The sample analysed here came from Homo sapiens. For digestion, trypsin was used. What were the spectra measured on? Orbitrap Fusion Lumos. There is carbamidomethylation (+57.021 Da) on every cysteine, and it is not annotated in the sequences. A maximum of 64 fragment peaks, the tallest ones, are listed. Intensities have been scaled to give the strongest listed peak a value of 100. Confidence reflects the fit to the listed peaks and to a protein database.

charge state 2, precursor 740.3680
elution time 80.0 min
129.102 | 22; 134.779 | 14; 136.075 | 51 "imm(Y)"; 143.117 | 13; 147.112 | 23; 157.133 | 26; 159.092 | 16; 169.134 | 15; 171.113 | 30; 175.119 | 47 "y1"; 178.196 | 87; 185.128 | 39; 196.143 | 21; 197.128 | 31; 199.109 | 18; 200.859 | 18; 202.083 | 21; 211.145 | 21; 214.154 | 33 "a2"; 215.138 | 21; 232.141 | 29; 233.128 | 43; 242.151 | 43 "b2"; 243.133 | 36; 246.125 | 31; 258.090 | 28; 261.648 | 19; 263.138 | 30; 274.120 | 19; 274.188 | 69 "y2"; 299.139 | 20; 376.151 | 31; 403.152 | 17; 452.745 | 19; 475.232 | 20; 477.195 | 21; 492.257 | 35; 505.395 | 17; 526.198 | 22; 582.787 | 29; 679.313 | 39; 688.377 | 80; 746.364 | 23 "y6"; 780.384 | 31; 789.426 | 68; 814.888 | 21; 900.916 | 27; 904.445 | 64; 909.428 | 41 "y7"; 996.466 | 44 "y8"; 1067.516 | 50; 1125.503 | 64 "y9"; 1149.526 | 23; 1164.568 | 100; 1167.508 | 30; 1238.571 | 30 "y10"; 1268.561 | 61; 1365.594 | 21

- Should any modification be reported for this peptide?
  No, none.

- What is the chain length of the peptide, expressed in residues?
  The peptide is 12 residues long.

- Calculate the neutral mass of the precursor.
  That works out to 1478.721 Da: (m/z − 1.00728) × 2.

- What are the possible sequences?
  1) QLLESYDIEDVR (prob. 0.99)

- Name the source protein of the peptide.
  Unconventional myosin-Vc (MYO5C, Q9NQX4), residues 1109 to 1120.